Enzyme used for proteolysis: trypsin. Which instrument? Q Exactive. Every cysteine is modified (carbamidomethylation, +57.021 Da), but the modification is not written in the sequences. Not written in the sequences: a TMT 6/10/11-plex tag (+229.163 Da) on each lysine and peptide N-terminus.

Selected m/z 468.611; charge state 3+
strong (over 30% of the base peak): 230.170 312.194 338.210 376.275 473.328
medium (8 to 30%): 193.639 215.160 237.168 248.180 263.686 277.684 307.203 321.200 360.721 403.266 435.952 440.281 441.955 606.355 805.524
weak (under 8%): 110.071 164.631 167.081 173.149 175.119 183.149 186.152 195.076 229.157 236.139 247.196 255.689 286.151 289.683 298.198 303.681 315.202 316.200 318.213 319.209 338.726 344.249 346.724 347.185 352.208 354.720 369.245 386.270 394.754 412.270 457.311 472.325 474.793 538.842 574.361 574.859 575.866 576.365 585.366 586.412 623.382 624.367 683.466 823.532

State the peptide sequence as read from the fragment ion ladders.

Precursor (3+) at m/z 468.611: neutral mass 1402.811 Da.

The y series goes from the C-terminus, and its starting value is water plus a proton (19.018):
y1 376.275: +357.257 = K(+229.16)
y2 473.328: +97.053 = P
y3 586.412: +113.084 = L/I
y4 683.466: +97.054 = P
End of the y ladder to MH+: 720.35 = a gap of unknown composition

b ladder from the N-terminus, baseline proton = 1.007:
b1 386.270: +385.263 = R with the terminal +229.16
b2 457.311: +71.041 = A

From b 457.311, y 683.466 and the neutral mass: 264.05 = a gap of unknown composition

Together the steps give RA[gap 264.05]PLPK, with each open stretch written as its mass. Mass does not tell L from I, so L stands for either.

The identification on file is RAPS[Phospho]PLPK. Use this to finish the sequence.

Gap 264.05 -> PS[Phospho] (264.051)
The whole peptide comes to 1402.810 Da, against 1402.811 measured.

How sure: secure, 99%
Fragment matches: 193.639 -> b1^2+; 229.157 -> b2^2+; 230.170 -> whole tag; 237.168 -> y2^2+; 277.684 -> b3^2+; 312.194 -> b4-98^2+; 360.721 -> b5-98^2+; 376.275 -> y1; 386.270 -> b1; 435.952 -> p-98^3+; 440.281 -> b2-17; 457.311 -> b2; 473.328 -> y2; 586.412 -> y3; 623.382 -> b4-98; 683.466 -> y4